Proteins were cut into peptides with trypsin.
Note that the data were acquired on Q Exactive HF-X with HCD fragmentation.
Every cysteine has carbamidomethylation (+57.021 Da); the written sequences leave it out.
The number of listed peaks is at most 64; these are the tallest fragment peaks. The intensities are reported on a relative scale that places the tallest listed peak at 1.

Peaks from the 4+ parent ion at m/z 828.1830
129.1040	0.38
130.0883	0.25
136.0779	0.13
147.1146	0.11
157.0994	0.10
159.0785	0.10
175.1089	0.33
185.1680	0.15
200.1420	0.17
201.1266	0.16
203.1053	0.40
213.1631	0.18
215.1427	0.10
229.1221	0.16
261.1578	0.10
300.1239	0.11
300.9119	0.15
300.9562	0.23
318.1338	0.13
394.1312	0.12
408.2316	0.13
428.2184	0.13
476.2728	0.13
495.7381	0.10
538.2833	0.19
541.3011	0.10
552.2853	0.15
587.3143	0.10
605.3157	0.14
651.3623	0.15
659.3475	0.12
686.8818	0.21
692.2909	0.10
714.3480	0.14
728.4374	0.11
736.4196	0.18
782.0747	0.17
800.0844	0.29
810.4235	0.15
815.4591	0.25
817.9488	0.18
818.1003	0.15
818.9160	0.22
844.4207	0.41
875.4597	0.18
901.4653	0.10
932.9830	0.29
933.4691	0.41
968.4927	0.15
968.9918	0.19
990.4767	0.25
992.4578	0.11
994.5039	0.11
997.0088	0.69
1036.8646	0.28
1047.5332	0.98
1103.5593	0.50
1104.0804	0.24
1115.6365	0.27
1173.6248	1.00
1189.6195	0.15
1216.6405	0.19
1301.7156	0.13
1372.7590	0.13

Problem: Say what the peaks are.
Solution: 136.0779 = imm. Y, 159.0785 = internal TG, 175.1089 = a(2), 200.1420 = internal AK, 201.1266 = internal EV-28, 203.1053 = b(2), 215.1427 = internal IT, 229.1221 = internal EV, 300.1239 = b(3)-18, 318.1338 = b(3), 394.1312 = internal DDY, 408.2316 = y(7)^2+, 476.2728 = y(4), 495.7381 = b(9)^2+, 552.2853 = b(10)^2+, 587.3143 = y(10)^2+, 605.3157 = y(5), 651.3623 = y(11)^2+, 659.3475 = b(12)^2+, 686.8818 = y(12)^2+, 736.4196 = y(13)^2+, 815.4591 = y(7), 817.9488 = y(14)^2+, 875.4597 = y(15)^2+, 932.9830 = y(16)^2+, 968.4927 = y(17)^2+, 968.9918 = y(17)^2+ M+1, 990.4767 = b(9), 997.0088 = y(18)^2+, 1047.5332 = y(19)^2+, 1103.5593 = b(10), 1104.0804 = y(20)^2+, 1173.6248 = y(10), 1216.6405 = b(11), 1301.7156 = y(11), 1372.7590 = y(12)

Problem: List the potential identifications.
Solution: TTDMDKIQGLITGADDYVAKPFNPLEVMAR (99%)